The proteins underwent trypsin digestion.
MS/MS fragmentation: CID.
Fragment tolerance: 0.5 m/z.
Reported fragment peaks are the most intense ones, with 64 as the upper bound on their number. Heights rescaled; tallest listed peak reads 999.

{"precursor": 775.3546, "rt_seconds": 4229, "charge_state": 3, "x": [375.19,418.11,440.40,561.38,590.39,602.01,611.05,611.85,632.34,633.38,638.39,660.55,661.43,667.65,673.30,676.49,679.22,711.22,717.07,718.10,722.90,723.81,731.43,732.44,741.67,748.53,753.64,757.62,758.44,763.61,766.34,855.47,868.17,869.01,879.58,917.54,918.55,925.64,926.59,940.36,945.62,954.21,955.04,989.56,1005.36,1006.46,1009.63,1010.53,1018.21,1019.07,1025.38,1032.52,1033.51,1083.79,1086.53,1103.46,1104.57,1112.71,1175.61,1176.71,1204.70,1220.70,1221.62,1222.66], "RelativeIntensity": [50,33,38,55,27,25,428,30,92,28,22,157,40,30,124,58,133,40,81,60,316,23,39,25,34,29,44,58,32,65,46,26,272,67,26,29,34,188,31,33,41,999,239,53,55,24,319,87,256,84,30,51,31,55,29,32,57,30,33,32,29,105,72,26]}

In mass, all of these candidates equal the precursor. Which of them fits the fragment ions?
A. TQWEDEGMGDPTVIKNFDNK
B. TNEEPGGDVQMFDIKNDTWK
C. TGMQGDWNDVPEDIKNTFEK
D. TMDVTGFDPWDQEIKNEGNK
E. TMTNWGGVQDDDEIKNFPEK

Best fit: C
Matching b and y ions: 4 for A, 3 for B, 18 for C, 2 for D and 2 for E.

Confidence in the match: 99%
Assignments: b4 = 418.11 | b6 = 590.39 | y10++ = 611.05 | y5 = 638.39 | y11++ = 660.55 | y17-H2O+++ = 673.30 | y17+++ = 679.22 | y18-H2O+++ or y18-NH3+++ = 717.07 | y18+++ = 722.90 | y14++ = 868.17 | y7 = 879.58 | y15++ = 925.64 | y16++ = 954.21 | b9 = 1005.36 | b9 isotope = 1006.46 | y17++ = 1018.21 | y18++ = 1083.79 | b10 = 1104.57 | y10 = 1220.70 | y10 isotope = 1221.62